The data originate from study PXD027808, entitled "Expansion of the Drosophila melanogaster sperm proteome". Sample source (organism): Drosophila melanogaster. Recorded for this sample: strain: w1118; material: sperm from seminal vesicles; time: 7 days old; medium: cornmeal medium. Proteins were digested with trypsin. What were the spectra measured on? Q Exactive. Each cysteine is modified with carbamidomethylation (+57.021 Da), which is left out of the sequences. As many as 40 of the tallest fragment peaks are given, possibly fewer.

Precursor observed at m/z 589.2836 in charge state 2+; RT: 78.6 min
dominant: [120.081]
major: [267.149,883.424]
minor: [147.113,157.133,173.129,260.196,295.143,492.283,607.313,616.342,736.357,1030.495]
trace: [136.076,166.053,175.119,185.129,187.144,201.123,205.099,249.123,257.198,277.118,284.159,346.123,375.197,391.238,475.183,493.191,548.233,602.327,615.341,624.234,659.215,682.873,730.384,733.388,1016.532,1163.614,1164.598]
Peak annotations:
m/z 147.113: y1 +K
m/z 260.196: y2 +L
m/z 391.238: y3 +M
m/z 492.283: y4 +T
m/z 607.313: y5 +D
m/z 736.357: y6 +E
m/z 883.424: y7 +F
m/z 1030.495: y8 +F
m/z 295.143: b2 +FF
m/z 267.149: a2
m/z 249.123: int. FE-CO
m/z 277.118: int. FE
m/z 346.123: int. EDT
m/z 493.191: int. FEDT
m/z 120.081: immonium F
Candidates:
1) FFFEDTMLK 99%
Modifications: none
Elemental formula: C57H80N10O15S
Mass error: +0.1 ppm
Intensity explained: 72%
Cleavages seen: 8 of 8
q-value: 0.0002
Protein's organism: Drosophila melanogaster
Neutral mass: 1176.553 Da